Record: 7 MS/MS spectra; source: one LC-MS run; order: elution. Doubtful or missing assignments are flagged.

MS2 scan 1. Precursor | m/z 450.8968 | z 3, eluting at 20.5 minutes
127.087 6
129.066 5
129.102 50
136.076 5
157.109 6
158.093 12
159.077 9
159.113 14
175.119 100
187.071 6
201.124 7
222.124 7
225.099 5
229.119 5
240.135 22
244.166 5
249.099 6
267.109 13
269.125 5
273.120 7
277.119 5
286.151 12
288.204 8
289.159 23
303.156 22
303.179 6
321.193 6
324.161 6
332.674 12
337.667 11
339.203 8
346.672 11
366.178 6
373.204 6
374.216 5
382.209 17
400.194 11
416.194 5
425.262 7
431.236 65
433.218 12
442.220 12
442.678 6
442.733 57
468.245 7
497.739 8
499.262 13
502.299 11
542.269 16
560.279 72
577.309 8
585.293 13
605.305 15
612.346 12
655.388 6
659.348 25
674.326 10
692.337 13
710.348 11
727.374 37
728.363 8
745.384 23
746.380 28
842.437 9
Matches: {"(pyro)-QKVEHSVEGAQR": "99%"}
Mass error: -0.2 ppm; Bonds covered: 10 of 11; Taxon: Homo sapiens
Labelled peaks: 129.066 internal-GA, 157.109 y1-H2O, 158.093 y1-NH3, 159.077 internal-EG-CO, 175.119 y1, 187.071 internal-EG, 201.124 internal-VE-CO, 222.124 b2-H2O, 225.099 internal-HS, 229.119 internal-VE, 240.135 b2, 249.099 internal-EH-H2O, 267.109 internal-EH, 286.151 y2-NH3, 303.156 b5++, 303.179 y2, 321.193 b3-H2O, 337.667 b6-H2O++, 339.203 b3, 346.672 b6++, 366.178 internal-VEH, 374.216 y3, 431.236 y4, 433.218 y8-H2O++, 442.220 y8++, 468.245 b4, 497.739 y9-H2O++, 542.269 y5-H2O, 560.279 y5, 577.309 a5, 605.305 b5, 659.348 y6, 674.326 b6-H2O, 692.337 b6, 728.363 y7-H2O, 746.380 y7

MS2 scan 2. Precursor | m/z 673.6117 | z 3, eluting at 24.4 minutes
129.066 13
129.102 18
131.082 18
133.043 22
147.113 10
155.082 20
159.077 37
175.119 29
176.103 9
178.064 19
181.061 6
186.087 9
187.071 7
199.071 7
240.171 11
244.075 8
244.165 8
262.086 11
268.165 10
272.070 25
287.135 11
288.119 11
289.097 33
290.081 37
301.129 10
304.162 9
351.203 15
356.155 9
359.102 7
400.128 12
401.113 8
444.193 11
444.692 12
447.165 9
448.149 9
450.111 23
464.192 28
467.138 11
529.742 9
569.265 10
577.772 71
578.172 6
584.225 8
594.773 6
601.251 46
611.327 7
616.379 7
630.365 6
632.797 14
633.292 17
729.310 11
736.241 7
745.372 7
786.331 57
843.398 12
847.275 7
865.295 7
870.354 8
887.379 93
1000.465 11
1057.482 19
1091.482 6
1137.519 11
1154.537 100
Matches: {"TGQC(cam)EC(cam)QPGITGQHC(cam)ER via the M+1 peak": "40%", "TGQ(deam)C(cam)EC(cam)QPGITGQHC(cam)ER": "30%", "TGQC(cam)EC(cam)Q(deam)PGITGQHC(cam)ER": "20%"}
Taxon: Homo sapiens
Labelled peaks (top candidate): 131.082 a2, 133.043 immonium C(cam), 155.082 internal-PG, 159.077 b2, 175.119 y1, 186.087 internal-GQ, 262.086 internal-C(cam)E-CO, 268.165 internal-PGI, 272.070 internal-C(cam)E-H2O, 287.135 b3, 289.097 internal-QC(cam), 290.081 internal-C(cam)E, 301.129 y4++, 304.162 y2, 356.155 y5-H2O++, 444.193 y7++, 444.692 y7++ isotope, 447.165 b4, 450.111 internal-C(cam)EC(cam), 464.192 y3, 569.265 y10-NH3++, 577.772 y10++, 578.172 internal-QC(cam)EC(cam), 584.225 y4-NH3, 601.251 y4, 632.797 y11-H2O++, 633.292 y11-NH3++, 729.310 y5, 736.241 b6, 786.331 y6, 847.275 b7-NH3, 870.354 y7-NH3, 887.379 y7, 1000.465 y8, 1057.482 y9, 1137.519 y10-NH3, 1154.537 y10

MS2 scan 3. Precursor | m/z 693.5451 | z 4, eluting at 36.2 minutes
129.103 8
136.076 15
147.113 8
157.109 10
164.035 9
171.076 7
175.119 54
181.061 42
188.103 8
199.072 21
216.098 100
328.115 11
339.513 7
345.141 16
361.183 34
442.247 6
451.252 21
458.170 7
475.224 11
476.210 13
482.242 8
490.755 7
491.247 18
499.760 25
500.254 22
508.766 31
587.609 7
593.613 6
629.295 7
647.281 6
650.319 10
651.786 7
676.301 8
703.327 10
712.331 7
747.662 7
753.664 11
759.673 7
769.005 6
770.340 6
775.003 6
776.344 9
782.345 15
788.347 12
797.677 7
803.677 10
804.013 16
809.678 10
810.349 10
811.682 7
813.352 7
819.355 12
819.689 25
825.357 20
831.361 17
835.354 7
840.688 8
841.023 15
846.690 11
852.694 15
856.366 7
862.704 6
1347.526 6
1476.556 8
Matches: {"SQESGYYDRM(ox)DYEDDRLRDGER": "90%"}
Mass error: -0.4 ppm; Bonds covered: 8 of 21; Taxon: Homo sapiens
Labelled peaks: 136.076 immonium Y, 157.109 y1-H2O, 175.119 y1, 188.103 a2, 199.072 b2-NH3, 216.098 b2, 328.115 b3-NH3, 339.513 y8+++, 345.141 b3, 361.183 y3, 442.247 y7-H2O++, 451.252 y7++, 475.224 y11+++, 476.210 y4, 499.760 y8-H2O++, 500.254 y8-NH3++, 508.766 y8++, 703.327 y11-H2O++, 712.331 y11++, 809.678 y19+++, 852.694 y20+++

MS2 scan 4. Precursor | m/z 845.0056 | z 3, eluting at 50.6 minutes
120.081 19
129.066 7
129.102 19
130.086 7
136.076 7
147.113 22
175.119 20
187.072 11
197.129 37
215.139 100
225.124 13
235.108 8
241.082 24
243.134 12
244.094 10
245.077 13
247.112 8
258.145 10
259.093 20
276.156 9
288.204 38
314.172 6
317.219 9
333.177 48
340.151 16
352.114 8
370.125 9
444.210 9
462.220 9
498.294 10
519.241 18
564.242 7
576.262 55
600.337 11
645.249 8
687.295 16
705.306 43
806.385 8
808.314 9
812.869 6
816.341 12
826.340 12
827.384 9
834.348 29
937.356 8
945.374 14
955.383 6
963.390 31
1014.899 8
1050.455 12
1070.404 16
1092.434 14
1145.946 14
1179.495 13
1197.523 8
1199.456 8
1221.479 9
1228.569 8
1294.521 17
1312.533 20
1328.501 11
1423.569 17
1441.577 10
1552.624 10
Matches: {"EIDFYREDEDEEEEEGGEGEK": "99%"}
Mass error: +0.5 ppm; Bonds covered: 13 of 20; Taxon: Homo sapiens
Labelled peaks: 120.081 immonium F, 129.102 y1-H2O, 130.086 y1-NH3, 136.076 immonium Y, 147.113 y1, 187.072 internal-EG, 215.139 a2, 225.124 b2-H2O, 241.082 internal-EE-H2O, 243.134 b2, 244.094 internal-EGG, 245.077 internal-ED, 258.145 y2-H2O, 259.093 internal-EE, 276.156 y2, 333.177 y3, 340.151 b3-H2O, 444.210 y4-H2O, 462.220 y4, 519.241 y5, 564.242 internal-YRED, 576.262 y6, 687.295 y7-H2O, 705.306 y7, 806.385 b6-H2O, 816.341 y8-H2O, 834.348 y8, 945.374 y9-H2O, 963.390 y9, 1014.899 y17++, 1050.455 b8-H2O, 1092.434 y10, 1145.946 y19++, 1179.495 b9-H2O, 1221.479 y11, 1294.521 b10-H2O, 1312.533 b10, 1423.569 b11-H2O, 1441.577 b11

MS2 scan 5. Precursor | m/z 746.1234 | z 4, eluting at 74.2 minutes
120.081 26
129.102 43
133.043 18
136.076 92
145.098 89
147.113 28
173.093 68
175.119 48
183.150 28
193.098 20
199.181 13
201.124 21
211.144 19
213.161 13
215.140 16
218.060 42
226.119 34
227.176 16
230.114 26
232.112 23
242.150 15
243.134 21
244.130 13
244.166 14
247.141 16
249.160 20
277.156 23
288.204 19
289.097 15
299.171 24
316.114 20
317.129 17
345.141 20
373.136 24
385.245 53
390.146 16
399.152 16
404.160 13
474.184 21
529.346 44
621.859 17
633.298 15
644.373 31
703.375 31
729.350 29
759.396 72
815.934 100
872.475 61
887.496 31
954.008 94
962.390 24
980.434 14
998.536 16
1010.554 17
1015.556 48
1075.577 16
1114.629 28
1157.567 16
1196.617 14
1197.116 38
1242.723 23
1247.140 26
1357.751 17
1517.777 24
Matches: {"TAGC(cam)VTGGEEIYLLC(cam)DKVQKDDIQIR": "99%"}
Mass error: +0.4 ppm; Bonds covered: 20 of 25; Taxon: Homo sapiens
Labelled peaks: 133.043 immonium C(cam), 136.076 immonium Y, 145.098 a2, 173.093 b2, 175.119 y1, 199.181 internal-LL-CO, 201.124 internal-VT, 215.140 internal-EI-CO, 218.060 internal-GC(cam), 227.176 internal-LL, 230.114 b3, 242.150 internal-IQ, 243.134 internal-EI, 244.130 internal-DK, 249.160 internal-IY-CO, 277.156 internal-IY, 288.204 y2, 289.097 internal-AGC(cam), 316.114 internal-GEE, 317.129 internal-GC(cam)V, 345.141 internal-TGGE, 373.136 internal-GGEE, 390.146 b4, 404.160 internal-C(cam)DK, 529.346 y4, 621.859 y10++, 644.373 y5, 759.396 y6, 815.934 y13++, 872.475 y14++, 887.496 y7, 954.008 y15++, 962.390 b10, 998.536 y8-NH3, 1010.554 y16++, 1015.556 y8, 1114.629 y9, 1196.617 y20++, 1197.116 y20++ isotope, 1242.723 y10, 1247.140 y21++, 1357.751 y11, 1517.777 y12

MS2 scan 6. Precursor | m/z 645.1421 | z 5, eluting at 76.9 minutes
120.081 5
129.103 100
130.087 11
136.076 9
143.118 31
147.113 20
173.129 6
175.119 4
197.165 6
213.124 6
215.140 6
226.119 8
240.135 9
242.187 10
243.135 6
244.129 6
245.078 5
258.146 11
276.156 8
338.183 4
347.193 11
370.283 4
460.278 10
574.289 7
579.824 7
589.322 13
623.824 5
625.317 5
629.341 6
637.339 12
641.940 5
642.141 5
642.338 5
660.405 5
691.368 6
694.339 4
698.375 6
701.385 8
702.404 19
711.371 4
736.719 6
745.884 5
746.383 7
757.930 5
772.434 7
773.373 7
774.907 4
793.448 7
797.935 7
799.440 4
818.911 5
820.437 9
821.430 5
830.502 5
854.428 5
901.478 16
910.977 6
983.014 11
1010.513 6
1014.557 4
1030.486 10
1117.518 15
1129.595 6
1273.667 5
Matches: {"KLKGTEDELDKYSEALKDAQEKLELAEK": "99%"}
Mass error: +0.8 ppm; Bonds covered: 18 of 27
Labelled peaks: 129.103 y1-H2O, 130.087 y1-NH3, 136.076 immonium Y, 147.113 y1, 215.140 internal-EL-CO, 242.187 b2, 243.135 internal-EL, 244.129 internal-DK, 245.078 internal-ED, 258.146 b7+++, 276.156 y2, 347.193 y3, 370.283 b3, 460.278 y4, 579.824 y10++, 589.322 y5, 629.341 b11++, 637.339 y11++, 698.375 y18+++, 701.385 y12++, 702.404 y6, 736.719 y19+++, 745.884 b13-NH3++, 746.383 b13-NH3++ isotope, 757.930 y13++, 793.448 y14++, 818.911 b14++, 830.502 y7, 854.428 b15++, 910.977 b16++, 983.014 y17++, 1014.557 b9, 1273.667 y11

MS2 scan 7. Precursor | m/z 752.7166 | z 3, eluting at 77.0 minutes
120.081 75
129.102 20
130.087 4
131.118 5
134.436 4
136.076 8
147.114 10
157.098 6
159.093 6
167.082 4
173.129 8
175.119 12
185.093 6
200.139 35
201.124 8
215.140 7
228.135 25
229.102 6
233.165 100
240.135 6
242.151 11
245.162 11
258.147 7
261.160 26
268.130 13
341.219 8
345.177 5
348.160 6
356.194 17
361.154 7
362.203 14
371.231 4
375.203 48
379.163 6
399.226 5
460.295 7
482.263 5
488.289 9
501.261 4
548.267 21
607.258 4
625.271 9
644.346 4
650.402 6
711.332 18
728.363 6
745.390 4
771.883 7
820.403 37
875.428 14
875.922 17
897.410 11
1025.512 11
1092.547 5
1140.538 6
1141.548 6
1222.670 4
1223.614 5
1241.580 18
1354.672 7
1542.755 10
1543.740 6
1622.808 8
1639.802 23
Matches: {"FINLQPSTLTDKWYGESQK via the M+1 peak": "90%"}
Bonds covered: 15 of 18; Taxon: Homo sapiens
Labelled peaks: 120.081 immonium F, 129.102 y1-H2O, 130.087 y1-NH3, 136.076 immonium Y, 147.114 y1, 157.098 internal-PS-CO, 159.093 immonium W, 167.082 internal-PS-H2O, 185.093 internal-PS, 200.139 internal-IN-CO, 215.140 internal-TL, 228.135 internal-IN, 233.165 a2, 242.151 internal-LQ, 258.147 y2-NH3, 261.160 b2, 341.219 internal-INL, 345.177 y3-NH3, 356.194 internal-NLQ, 362.203 y3, 375.203 b3, 399.226 internal-PSTL, 460.295 a4, 488.289 b4, 548.267 y5, 711.332 y6, 728.363 y12++, 771.883 y13++, 820.403 y14++, 875.428 y15-H2O++, 875.922 y15-NH3++, 897.410 y7, 1025.512 y8, 1140.538 y9, 1141.548 y9 isotope, 1241.580 y10, 1354.672 y11, 1542.755 y13, 1639.802 y14

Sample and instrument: Sample species: Homo sapiens. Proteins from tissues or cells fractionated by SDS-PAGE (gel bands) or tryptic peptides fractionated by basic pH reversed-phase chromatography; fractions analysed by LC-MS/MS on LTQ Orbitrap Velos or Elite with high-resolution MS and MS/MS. Sample conditions: clinical group: histologically normal; time: fetal; material: heart; extract: basic reversed-phase peptide fractionation; method: basic reversed-phase fractionation, LTQ Orbitrap Elite; fraction: 14. The digest was prepared with trypsin. Which fragmentation method? HCD.